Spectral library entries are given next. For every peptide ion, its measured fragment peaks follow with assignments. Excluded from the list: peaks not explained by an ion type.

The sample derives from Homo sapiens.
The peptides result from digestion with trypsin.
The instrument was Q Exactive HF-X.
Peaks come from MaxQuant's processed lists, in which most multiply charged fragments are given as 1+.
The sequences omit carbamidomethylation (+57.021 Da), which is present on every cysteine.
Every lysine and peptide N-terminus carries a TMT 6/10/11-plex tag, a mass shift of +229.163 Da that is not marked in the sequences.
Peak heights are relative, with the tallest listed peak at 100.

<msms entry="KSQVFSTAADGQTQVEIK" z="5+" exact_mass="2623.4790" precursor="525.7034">
<peak_list>
  <pt x="101.071" rel="20" label="imm Q"/>
  <pt x="102.055" rel="15" label="imm E"/>
  <pt x="120.081" rel="47" label="imm F"/>
  <pt x="230.171" rel="68" label="tag ion"/>
  <pt x="359.241" rel="46" label="y4(2+)"/>
  <pt x="376.277" rel="100" label="y1"/>
  <pt x="489.361" rel="63" label="y2"/>
  <pt x="600.394" rel="12" label="y3-18"/>
  <pt x="618.405" rel="50" label="y3"/>
  <pt x="717.473" rel="25" label="y4"/>
  <pt x="774.525" rel="13" label="a3"/>
  <pt x="802.521" rel="78" label="b3"/>
  <pt x="873.594" rel="41" label="a4"/>
  <pt x="901.589" rel="98" label="b4"/>
  <pt x="1048.659" rel="95" label="b5"/>
  <pt x="1117.681" rel="33" label="b6-18"/>
  <pt x="1135.691" rel="41" label="b6"/>
  <pt x="1208.746" rel="12" label="a7"/>
  <pt x="1218.728" rel="55" label="b7-18"/>
  <pt x="1236.739" rel="39" label="b7"/>
  <pt x="1307.776" rel="27" label="b8"/>
  <pt x="1378.813" rel="14" label="b9"/>
  <pt x="1493.841" rel="23" label="b10"/>
</peak_list>
</msms>
Assignment confidence: 0.99

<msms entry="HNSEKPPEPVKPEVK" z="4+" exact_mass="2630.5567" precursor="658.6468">
<peak_list>
  <pt x="102.055" rel="3" label="imm E"/>
  <pt x="110.071" rel="4" label="imm H"/>
  <pt x="230.171" rel="59" label="tag ion"/>
  <pt x="324.158" rel="3" label="int. PPE"/>
  <pt x="367.230" rel="7" label="b1"/>
  <pt x="376.276" rel="10" label="y1"/>
  <pt x="475.345" rel="6" label="y2"/>
  <pt x="481.273" rel="3" label="b2"/>
  <pt x="554.388" rel="3" label="int. PVK"/>
  <pt x="697.348" rel="7" label="b4"/>
  <pt x="701.442" rel="27" label="y4"/>
  <pt x="877.539" rel="4" label="int. PPEPVK"/>
  <pt x="1026.612" rel="10" label="a5"/>
  <pt x="1054.607" rel="25" label="b5"/>
  <pt x="1058.698" rel="9" label="y5"/>
  <pt x="1151.660" rel="4" label="b6"/>
  <pt x="1254.821" rel="28" label="y7"/>
  <pt x="1349.761" rel="4" label="a8"/>
  <pt x="1365.855" rel="3" label="y8-18"/>
  <pt x="1377.756" rel="17" label="b8"/>
  <pt x="1480.918" rel="10" label="y9"/>
  <pt x="1573.881" rel="3" label="b10"/>
  <pt x="1577.971" rel="24" label="y10"/>
  <pt x="1903.141" rel="4" label="a11"/>
  <pt x="1931.137" rel="10" label="b11"/>
  <pt x="1935.229" rel="5" label="y11"/>
  <pt x="2157.236" rel="3" label="b13"/>
  <pt x="2265.350" rel="6" label="y14"/>
  <pt x="2631.577" rel="100" label="precursor"/>
</peak_list>
</msms>
Assignment confidence: 0.99